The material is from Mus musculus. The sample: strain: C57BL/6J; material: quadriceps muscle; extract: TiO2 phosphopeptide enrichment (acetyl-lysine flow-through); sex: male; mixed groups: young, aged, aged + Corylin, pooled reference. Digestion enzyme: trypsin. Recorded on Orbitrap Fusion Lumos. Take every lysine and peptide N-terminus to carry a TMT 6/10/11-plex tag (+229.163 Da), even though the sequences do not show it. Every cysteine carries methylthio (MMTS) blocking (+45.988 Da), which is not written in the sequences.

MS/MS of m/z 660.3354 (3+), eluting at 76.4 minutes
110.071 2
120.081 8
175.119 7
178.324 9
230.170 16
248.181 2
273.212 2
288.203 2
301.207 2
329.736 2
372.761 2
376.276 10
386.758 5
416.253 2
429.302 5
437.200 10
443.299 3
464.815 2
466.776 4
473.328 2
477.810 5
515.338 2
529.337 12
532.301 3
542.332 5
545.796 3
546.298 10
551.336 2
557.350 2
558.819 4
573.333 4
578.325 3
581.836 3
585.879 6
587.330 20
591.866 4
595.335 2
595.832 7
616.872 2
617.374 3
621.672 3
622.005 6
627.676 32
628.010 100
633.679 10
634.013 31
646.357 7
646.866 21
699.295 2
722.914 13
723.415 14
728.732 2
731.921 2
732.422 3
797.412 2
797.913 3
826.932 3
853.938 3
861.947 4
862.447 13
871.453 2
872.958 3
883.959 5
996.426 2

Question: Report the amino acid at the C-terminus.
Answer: R = arginine.

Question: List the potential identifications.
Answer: AKNLS(+79.97)EVFDCIR, 99%

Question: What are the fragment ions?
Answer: Imm-F (120.081), y1+ (175.119), cleaved tag (230.170), a1+ (273.212), y2+ (288.203), b1+ (301.207), b2++ (329.736), b3++ (386.758), y3+ (437.200), b4++ (443.299), b5-H3PO4++ (477.810), b6-H3PO4++ (542.332), b7-H3PO4++ (591.866), parent-H3PO4+++ (627.676), y5+ (699.295), b9-H3PO4++ (722.914), b9-H3PO4++ M+1 (723.415), b10-H3PO4++ (797.412), b10-H3PO4++ M+1 (797.913), y8-H3PO4+ (996.426)